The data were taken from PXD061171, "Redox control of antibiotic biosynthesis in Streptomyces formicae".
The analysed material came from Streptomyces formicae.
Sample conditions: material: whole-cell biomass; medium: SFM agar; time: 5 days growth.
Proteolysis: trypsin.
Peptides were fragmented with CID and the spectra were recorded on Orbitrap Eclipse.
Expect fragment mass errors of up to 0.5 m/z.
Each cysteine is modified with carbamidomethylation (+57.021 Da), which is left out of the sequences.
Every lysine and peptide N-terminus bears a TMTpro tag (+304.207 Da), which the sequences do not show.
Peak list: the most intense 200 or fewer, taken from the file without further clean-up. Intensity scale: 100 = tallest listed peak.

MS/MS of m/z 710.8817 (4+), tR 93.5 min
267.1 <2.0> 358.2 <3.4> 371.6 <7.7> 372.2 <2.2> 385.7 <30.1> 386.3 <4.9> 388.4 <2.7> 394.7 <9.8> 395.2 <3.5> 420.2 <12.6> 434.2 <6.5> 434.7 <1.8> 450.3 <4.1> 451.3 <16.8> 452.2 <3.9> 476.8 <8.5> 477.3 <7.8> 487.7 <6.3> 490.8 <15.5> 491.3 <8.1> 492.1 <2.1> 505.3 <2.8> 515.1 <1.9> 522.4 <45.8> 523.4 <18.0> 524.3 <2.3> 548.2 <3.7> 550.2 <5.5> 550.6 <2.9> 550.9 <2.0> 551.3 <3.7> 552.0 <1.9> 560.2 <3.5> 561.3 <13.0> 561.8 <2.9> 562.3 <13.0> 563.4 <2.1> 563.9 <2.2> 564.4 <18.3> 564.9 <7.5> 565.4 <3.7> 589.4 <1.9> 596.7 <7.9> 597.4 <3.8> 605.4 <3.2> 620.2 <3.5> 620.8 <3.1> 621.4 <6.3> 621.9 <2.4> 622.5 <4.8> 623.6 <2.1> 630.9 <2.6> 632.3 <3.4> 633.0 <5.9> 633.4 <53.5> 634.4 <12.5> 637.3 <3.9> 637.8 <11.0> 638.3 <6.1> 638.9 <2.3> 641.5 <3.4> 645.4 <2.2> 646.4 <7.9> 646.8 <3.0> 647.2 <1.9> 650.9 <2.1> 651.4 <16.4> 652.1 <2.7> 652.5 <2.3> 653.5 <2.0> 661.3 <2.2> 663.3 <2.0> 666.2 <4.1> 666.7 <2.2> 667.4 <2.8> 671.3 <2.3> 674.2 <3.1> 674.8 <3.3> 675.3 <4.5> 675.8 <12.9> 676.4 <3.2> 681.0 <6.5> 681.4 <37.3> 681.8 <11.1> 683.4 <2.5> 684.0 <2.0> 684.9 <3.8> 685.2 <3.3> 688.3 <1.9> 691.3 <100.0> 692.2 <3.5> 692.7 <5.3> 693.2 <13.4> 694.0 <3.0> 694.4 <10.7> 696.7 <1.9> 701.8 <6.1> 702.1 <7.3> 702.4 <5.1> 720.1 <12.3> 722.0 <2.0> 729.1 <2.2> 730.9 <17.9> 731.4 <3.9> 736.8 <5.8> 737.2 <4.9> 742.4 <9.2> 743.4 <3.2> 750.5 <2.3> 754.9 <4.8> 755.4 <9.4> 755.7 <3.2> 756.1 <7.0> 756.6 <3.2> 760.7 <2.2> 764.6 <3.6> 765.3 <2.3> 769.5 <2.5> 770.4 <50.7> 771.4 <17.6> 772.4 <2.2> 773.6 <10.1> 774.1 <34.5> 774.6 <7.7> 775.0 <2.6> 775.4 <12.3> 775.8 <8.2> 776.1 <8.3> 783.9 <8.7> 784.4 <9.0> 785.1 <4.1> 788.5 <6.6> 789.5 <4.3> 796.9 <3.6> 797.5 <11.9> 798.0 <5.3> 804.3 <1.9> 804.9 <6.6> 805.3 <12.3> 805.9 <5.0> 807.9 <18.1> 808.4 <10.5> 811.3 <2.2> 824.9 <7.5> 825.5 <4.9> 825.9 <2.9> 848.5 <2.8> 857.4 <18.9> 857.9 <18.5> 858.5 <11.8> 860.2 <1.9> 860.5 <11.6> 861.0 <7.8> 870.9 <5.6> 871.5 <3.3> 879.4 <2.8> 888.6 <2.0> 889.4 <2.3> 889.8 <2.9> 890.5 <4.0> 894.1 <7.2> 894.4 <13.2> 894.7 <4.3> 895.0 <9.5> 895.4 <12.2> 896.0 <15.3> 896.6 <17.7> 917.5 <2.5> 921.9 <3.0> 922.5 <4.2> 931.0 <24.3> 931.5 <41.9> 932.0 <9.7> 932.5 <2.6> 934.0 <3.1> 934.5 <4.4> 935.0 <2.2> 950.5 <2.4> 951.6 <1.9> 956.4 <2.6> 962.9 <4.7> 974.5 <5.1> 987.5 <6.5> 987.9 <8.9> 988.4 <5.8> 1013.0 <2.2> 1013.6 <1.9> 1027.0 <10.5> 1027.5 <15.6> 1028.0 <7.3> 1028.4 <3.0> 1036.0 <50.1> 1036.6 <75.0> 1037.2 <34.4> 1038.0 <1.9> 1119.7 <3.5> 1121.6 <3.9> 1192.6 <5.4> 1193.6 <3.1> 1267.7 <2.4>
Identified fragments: 451.3 = y1 +K, 522.4 = y2 +A, 651.4 = y3 +E, 788.5 = y4 +H, 394.7 = y4++, 1121.6 = y7 +FGE, 561.3 = y7++, 1192.6 = y8 +A, 720.1 = y10++ +FV, 783.9 = y11++ +Q, 857.4 = y12++ +F, 931.0 = y13++ +F, 1036.0 = y15++ +PL, 691.3 = y15+++, 420.2 = b1 +D, 491.3 = b2 +A, 633.4 = b4 +AA, 770.4 = b5 +H, 385.7 = b5++, 490.8 = b7++ +PL, 564.4 = b8++ +F, 860.5 = b13++, 774.1 = b18+++, 1027.0 = b16++ or y15-H2O++, 452.2 = y1 13C, 492.1 = b2 13C, 523.4 = y2 13C, 789.5 = y4 13C, 1193.6 = y8 13C
Suggested sequence: DAAAHPLFFQFVAFGEHEAK, 99%
Formula: C122[13C]14H196N28[15N]4O34; Calculated monoisotopic mass: 2839.4943 Da; Mass error: +1.2 ppm; Explained intensity: 36%; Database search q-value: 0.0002; From protein: VWFA domain-containing protein (KY5_4166c, A0A291QCI0); Location: 550-569; Organism: Streptomyces formicae; Residues whose order the peaks leave open: P6-L7, F11-V12, F14-E16